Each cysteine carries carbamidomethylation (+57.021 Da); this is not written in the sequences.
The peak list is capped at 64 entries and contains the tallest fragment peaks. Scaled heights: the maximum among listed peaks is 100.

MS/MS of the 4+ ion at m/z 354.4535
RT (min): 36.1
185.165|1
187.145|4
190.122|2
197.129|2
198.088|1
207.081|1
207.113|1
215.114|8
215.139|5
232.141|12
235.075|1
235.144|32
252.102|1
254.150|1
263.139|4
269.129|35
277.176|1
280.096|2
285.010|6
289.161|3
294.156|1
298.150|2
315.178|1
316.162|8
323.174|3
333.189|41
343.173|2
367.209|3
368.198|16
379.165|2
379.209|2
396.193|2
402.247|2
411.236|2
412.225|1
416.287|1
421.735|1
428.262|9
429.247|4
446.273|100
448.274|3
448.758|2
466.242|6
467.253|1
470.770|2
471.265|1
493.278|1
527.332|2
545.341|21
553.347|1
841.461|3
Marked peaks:
- y3 +SAR, 333.19
- y4 +L, 446.27
- y5(2+) +M, 289.16
- y6(2+) +R, 367.21
- b2 +TL, 215.14
- y3-H2O, 315.18
- y3-NH3, 316.16
- y4-H2O, 428.26
- y4-NH3, 429.25
- b2-H2O, 197.13
- a2, 187.15
Match: TLAPAVERMLSAR (confidence 0.90)
Mods: none
Elemental formula: C60H107N19O18S
Theoretical neutral mass: 1413.7762 Da
Share of listed intensity explained: 49%
Cleavages seen: 5 of 12
Protein: Ankyrin repeat and SOCS box protein 3 (ASB3, Q9Y575)
Residues: 433-445
Organism: Homo sapiens

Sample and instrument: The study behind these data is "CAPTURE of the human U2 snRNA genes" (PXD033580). Biological source: Homo sapiens. Sample conditions: strain: HEK293 stably expressing dCas9BAP and BirA; material: crosslinked chromatin; treatment: PSE guide RNA (G6); time: 24 h after guide transfection; extract: streptavidin pull-down of biotinylated dCas9. The proteins were cleaved with trypsin. Mass spectrometer Q Exactive, fragmentation HCD.